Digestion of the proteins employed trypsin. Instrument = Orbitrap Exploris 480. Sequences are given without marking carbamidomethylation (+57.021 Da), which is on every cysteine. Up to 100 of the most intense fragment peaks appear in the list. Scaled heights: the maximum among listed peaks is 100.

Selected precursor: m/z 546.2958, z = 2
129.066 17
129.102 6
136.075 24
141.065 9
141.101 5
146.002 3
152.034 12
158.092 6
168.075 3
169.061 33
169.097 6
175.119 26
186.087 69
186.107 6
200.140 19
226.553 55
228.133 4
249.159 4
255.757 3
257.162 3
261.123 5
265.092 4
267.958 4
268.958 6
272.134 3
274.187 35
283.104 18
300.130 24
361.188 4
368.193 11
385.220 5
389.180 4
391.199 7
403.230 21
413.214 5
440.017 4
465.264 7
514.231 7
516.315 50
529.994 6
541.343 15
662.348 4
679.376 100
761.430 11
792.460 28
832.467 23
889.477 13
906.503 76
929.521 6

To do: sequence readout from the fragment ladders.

The neutral mass calculated from the precursor m/z 546.2958 and charge 2+ is 1090.577 Da.

y series from the C-terminal end, starting value H2O + H+ (19.018):
y1 175.119: +156.101 = R
y2 274.187: +99.068 = V
y3 403.230: +129.043 = E
y4 516.315: +113.085 = L/I
y5 679.376: +163.061 = Y
y6 792.460: +113.084 = L/I
y7 906.503: +114.043 = N
Difference between MH+ and the last y ion: 185.08 = a gap that fits A + N, or G + Q (order open)

Take a proton (1.007) as the start and read the b series from the N-terminus:
b2 186.087: +185.080 = a gap that fits A + N, or G + Q (order open)
b3 300.130: +114.043 = N
b4 413.214: +113.084 = L/I

These steps get as far as [185.080 Da]NLYLEVR, leaving the gaps open. L is written for L/I.

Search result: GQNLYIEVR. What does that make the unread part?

Gap 185.080 -> GQ (185.080)
Whole peptide: calculated 1090.577 Da, measured 1090.577.

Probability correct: 99%
Fragment matches: 136.075 is Imm-Y | 158.092 is a(2) | 168.075 is b(2)-18 | 169.061 is b(2)-17 | 175.119 is y(1) | 186.087 is b(2) | 200.140 is int(NL-28) | 228.133 is int(NL) | 257.162 is y(2)-17 | 272.134 is a(3) | 274.187 is y(2) | 283.104 is b(3)-17 | 300.130 is b(3) | 385.220 is y(3)-18 | 391.199 is int(NLY) | 403.230 is y(3) | 413.214 is b(4) | 516.315 is y(4) | 662.348 is y(5)-17 | 679.376 is y(5) | 792.460 is y(6) | 889.477 is y(7)-17 | 906.503 is y(7)
Probably co-isolated: YPAGYPGVIR (2+), giving 261.123 is b(2) | 389.180 is b(4) | 541.343 is y(5) | 761.430 is y(7) | 832.467 is y(8) | 929.521 is y(9)